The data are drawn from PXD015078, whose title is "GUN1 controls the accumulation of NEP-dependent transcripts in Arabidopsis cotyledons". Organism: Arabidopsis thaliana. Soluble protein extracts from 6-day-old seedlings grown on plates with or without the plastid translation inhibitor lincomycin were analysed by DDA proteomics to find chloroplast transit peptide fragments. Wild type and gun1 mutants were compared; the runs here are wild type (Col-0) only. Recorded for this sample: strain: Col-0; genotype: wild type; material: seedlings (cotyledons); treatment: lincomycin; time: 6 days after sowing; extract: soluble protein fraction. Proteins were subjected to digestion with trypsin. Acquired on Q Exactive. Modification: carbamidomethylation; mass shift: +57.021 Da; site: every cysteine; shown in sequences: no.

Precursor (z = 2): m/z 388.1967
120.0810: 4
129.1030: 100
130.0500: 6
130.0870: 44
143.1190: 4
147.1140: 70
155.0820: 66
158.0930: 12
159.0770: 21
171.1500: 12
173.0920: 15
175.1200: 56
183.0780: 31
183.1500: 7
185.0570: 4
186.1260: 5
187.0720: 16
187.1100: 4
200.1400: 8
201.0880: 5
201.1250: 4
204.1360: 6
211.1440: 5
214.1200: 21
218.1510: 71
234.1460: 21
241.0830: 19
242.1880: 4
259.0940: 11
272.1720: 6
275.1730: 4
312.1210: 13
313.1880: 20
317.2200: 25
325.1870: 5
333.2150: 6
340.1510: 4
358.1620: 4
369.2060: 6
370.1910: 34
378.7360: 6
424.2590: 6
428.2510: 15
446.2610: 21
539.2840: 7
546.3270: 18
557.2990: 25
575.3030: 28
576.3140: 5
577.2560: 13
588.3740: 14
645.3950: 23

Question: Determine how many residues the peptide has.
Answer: Its length is 7 residues.

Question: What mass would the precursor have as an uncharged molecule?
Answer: The expression (m/z − 1.00728) × 2 evaluates to 774.379 Da.

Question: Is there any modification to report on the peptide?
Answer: No, nothing to report.

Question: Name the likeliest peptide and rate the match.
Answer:
- EAEEVAK, 99%

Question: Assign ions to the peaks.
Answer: y(1)-H2O (129.10), y(1)-NH3 (130.09), y(1) (147.11), a(2) (173.09), b(2)-H2O (183.08), y(2)-H2O (200.14), b(2) (201.09), y(2)-NH3 (201.13), y(2) (218.15), b(3)-H2O (312.12), y(3) (317.22), internal-EEV-H2O (340.15), internal-EEV (358.16), y(4)-H2O (428.25), y(4) (446.26), y(5)-H2O (557.30), y(5) (575.30)

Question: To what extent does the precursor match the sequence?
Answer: Against the calculated m/z of 388.1953, the error is +3.7 ppm.